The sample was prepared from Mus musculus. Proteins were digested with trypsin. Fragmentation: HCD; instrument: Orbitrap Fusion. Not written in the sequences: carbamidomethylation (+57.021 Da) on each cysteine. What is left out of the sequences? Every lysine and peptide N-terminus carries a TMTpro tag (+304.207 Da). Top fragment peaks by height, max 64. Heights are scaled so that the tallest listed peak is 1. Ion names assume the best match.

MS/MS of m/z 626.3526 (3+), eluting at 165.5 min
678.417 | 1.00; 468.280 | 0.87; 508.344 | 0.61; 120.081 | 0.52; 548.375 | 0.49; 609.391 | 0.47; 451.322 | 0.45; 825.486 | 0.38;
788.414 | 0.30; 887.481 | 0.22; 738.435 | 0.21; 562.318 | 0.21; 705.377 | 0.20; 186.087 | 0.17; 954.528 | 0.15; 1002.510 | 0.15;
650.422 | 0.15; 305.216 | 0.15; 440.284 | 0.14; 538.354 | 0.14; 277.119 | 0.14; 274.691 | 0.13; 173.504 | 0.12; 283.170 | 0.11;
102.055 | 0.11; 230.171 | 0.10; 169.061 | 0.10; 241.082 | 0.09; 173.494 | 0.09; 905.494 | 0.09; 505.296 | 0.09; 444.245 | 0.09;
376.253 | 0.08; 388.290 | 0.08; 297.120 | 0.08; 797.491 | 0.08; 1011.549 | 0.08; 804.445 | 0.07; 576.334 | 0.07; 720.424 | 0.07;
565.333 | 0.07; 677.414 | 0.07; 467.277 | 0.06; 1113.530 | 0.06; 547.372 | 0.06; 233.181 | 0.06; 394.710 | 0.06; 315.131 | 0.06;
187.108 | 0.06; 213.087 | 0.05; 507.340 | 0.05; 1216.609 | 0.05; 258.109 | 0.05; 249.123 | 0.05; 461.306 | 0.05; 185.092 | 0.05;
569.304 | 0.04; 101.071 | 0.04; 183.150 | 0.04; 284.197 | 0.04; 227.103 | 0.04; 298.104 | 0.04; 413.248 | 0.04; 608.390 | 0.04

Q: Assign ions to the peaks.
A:
mz,ion
451.322,y1 +K
508.344,y2 +G
609.391,y3 +T
738.435,y4 +E
468.280,b1 +Y
565.333,b2 +P
678.417,b3 +L
825.486,b4 +F
954.528,b5 +E
1011.549,b6 +G
720.424,y4-H2O
440.284,a1
650.422,a3
797.491,a4
186.087,int. GQ
249.123,int. FE-CO
258.109,int. QE
277.119,int. FE
297.120,int. EGQ-H2O
315.131,int. EGQ
101.071,imm. Q
102.055,imm. E
120.081,imm. F
305.216,cleaved tag

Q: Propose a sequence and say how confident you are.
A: YPLFEGQETGK
Est. probability: 90%

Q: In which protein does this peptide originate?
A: Glycine--tRNA ligase (Gars1, Q9CZD3), residues 713 to 723.

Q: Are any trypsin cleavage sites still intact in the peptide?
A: The peptide contains none.

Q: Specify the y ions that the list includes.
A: y1, y2, y3 and y4.

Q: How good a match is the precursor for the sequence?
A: The calculated m/z comes out at 626.3482, for an error of +7.0 ppm.